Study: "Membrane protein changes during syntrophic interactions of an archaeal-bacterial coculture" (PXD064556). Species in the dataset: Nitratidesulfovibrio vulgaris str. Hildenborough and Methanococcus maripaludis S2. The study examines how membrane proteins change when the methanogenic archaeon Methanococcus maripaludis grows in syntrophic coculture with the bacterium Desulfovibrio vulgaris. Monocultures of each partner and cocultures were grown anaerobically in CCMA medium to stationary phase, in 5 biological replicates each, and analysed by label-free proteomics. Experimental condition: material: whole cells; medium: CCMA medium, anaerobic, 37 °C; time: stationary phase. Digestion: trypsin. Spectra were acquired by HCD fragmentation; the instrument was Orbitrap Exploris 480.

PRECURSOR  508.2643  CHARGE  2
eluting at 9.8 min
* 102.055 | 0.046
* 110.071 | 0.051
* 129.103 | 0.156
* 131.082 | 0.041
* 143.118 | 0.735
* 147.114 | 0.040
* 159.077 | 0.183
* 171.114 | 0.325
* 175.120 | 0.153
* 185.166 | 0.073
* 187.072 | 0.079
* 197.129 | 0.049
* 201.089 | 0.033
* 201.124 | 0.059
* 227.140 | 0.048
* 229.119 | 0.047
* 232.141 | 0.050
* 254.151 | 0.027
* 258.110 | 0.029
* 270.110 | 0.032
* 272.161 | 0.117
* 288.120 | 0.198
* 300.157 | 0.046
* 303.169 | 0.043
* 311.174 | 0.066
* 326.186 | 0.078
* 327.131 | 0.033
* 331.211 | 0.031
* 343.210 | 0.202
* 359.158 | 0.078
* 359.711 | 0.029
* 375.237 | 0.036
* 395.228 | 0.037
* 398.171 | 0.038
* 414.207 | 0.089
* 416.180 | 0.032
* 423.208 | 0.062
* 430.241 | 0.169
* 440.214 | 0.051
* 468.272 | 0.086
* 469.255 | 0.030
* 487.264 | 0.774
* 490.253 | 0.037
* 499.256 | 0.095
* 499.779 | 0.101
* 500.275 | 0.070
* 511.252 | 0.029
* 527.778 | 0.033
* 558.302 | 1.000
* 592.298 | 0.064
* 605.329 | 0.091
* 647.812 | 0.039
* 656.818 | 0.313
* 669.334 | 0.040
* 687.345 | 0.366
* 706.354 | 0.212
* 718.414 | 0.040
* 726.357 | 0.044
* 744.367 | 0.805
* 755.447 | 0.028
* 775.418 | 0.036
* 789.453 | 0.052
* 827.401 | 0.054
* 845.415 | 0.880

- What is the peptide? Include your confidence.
  GITGEAGSPAR
Reliability: secure

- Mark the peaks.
  y6 = 558.302, y9 = 845.415, y8 = 744.367, y5 = 487.264, a2 = 143.118, y7 = 687.345, b2 = 171.114, y3 = 343.210, internal TGE = 288.120, internal TG = 159.077, y4 = 430.241, y1 = 175.120, b3 = 272.161, precursor-18^2 = 499.256, y9-18^2 = 414.207, internal GE = 187.072, internal TGEA = 359.158, y3-17 = 326.186, b4-18 = 311.174, y9^2 = 423.208, y9-18 = 827.401, b5-18 = 440.214, imm E = 102.055, y8-18 = 726.357, internal TG-28 = 131.082, y7-18 = 669.334, internal EA = 201.089, internal TGE-18 = 270.110, y5-18 = 469.255, internal GEA = 258.110, b6-18 = 511.252, b3-18 = 254.151

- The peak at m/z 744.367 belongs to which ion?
  The ion at m/z 744.367 is y8, corresponding to the last 8 residues (GEAGSPAR), charge 1+.